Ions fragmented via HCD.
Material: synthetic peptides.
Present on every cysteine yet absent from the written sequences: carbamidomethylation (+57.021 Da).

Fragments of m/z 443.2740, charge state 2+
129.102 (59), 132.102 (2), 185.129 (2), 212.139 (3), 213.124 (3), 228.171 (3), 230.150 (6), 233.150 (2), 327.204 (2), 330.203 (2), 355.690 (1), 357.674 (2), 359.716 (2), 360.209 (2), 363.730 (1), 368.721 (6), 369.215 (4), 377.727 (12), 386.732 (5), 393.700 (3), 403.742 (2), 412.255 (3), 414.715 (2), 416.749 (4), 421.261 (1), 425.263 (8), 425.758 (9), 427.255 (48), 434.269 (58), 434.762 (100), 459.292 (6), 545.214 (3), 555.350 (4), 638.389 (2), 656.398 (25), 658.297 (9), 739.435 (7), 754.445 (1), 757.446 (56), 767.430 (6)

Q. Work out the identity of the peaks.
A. 132.102 = y1+ +L, 233.150 = y2+ +T, 330.203 = y3+ +P, 427.255 = y4+ +P, 555.350 = y5+ +K, 656.398 = y6+ +T, 757.446 = y7+ +T, 230.150 = b2+ +KT, 459.292 = b4+ +TK, 327.204 = b6++ +PP, 754.445 = b7+ +T, 377.727 = b7++, 638.389 = y6-H2O+, 739.435 = y7-H2O+, 212.139 = b2-H2O+, 213.124 = b2-NH3+, 368.721 = b7-H2O++, 369.215 = b7-NH3++, 434.269 = p-H2O++, 434.762 = p-NH3++

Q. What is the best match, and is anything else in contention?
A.
  KTTKPPTL (99%)